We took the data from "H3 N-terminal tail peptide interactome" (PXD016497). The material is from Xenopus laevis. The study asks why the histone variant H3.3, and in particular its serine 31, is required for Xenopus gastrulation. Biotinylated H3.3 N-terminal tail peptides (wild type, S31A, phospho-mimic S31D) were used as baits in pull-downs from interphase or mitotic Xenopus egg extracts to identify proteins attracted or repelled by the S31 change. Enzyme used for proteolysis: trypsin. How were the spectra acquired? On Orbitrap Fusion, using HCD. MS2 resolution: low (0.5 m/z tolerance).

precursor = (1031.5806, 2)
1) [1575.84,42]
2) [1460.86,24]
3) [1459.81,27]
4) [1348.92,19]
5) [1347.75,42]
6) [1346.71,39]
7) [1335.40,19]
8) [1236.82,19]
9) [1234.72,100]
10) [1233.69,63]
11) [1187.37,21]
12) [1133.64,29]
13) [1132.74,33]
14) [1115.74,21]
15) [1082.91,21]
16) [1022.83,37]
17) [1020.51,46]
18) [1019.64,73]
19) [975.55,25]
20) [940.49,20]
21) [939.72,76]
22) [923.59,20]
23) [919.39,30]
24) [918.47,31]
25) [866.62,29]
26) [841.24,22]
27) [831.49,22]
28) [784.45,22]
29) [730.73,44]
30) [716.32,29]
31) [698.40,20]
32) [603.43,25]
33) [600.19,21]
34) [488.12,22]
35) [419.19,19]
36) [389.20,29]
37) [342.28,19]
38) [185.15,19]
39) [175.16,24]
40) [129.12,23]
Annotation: 831.49 y7; 918.47 y8; 1019.64 y9; 1132.74 y10; 1233.69 y11; 1346.71 y12; 1459.81 y13; 730.73 y13^2; 939.72 y17^2; 185.15 b2; 389.20 b4; 603.43 b6; 716.32 b7; 129.12 y1-H2O; 1115.74 y10-NH3; 698.40 b7-H2O; 488.12 y4 or b5; 1022.83 precursor-H2O^2; 1020.51 y9 iso1; 1133.64 y10 iso1; 1460.86 y13 iso1
Match: IAFGVDLLTLTSTEIANRK, probability 99%
Mods: none | Formula: C92H156N24O29 | Calculated mass: 2061.1470 Da | Share of listed intensity explained: 58% | Backbone bonds with an ion: 9 of 18 | Neutral mass: 2061.147 Da | Order not fixed by the main ion series: I1-A2, F3-G4, V5-D6, T13-K19